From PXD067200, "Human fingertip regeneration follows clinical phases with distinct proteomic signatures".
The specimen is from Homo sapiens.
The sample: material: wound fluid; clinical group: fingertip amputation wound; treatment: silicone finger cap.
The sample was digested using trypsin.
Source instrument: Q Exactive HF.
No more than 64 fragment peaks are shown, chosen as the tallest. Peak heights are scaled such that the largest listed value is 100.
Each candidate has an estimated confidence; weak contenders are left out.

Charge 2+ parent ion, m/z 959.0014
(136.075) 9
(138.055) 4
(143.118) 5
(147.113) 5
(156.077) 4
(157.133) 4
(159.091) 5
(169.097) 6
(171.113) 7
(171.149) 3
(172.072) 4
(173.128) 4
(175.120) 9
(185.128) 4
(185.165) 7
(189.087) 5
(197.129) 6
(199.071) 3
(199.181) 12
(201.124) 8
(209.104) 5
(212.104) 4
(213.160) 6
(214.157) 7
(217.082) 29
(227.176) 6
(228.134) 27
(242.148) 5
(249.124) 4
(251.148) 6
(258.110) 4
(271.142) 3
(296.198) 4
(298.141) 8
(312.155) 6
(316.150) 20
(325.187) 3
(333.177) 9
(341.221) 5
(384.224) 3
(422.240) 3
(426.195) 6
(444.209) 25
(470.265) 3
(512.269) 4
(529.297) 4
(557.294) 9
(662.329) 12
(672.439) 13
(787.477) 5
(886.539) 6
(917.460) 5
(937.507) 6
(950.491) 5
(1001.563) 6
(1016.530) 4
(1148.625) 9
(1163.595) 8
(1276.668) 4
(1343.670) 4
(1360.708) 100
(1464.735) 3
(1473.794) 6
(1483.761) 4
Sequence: SEVQIPDFDVDLGTILR (high)
Formula: C85H137N21O29 | Calculated mass: 1915.9891 Da | Bonds covered: 9 of 16 | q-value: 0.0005 | Protein match: Apolipoprotein B-100 (APOB, P04114) | Residues: 1062-1078 | Neutral mass: 1915.988 Da | Residues whose order the peaks leave open: S1-E2, P6-D7, V10-D11, L12-L16
Annotated peaks: 175.120 is y1, 672.439 is y6, 886.539 is y8, 1001.563 is y9, 1148.625 is y10, 1360.708 is y12, 1473.794 is y13, 217.082 is b2, 316.150 is b3, 444.209 is b4, 557.294 is b5, 1343.670 is y12-NH3, 199.071 is b2-H2O, 298.141 is b3-H2O, 426.195 is b4-H2O, 189.087 is a2, 529.297 is a5, 950.491 is precursor-NH3++, 143.118 is internal LG-CO, 171.113 is internal LG, 199.181 is internal IL-CO, 214.157 is internal QI-CO, 227.176 is internal IL, 228.134 is internal VQ, 242.148 is internal QI, 341.221 is internal VQI, 470.265 is internal EVQI